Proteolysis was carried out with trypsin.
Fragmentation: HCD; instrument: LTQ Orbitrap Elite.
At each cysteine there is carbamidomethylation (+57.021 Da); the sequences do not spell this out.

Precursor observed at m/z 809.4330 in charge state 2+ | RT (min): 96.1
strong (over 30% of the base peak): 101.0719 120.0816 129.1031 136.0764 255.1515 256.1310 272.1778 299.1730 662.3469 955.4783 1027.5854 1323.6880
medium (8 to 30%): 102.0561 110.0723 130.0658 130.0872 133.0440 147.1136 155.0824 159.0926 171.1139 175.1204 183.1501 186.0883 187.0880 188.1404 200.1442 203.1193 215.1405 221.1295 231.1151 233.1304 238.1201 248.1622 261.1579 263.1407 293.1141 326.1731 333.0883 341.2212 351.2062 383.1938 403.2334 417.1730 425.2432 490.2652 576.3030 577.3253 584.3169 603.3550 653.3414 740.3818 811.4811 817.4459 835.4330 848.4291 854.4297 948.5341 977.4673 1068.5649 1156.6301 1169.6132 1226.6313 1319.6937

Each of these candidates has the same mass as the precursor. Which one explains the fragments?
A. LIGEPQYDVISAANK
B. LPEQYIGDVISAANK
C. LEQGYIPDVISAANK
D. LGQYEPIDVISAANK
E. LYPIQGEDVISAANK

Best fit: D

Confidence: 0.99
Annotated peaks: 147.1136 -> y1, 261.1579 -> y2, 403.2334 -> y4, 490.2652 -> y5, 603.3550 -> y6, 817.4459 -> y8, 1027.5854 -> y10, 1156.6301 -> y11, 1319.6937 -> y12, 171.1139 -> b2, 299.1730 -> b3, 129.1031 -> y1-H2O, 130.0872 -> y1-NH3, 326.1731 -> internal-PID, 425.2432 -> internal-PIDV, 101.0719 -> imm Q, 102.0561 -> imm E, 136.0764 -> imm Y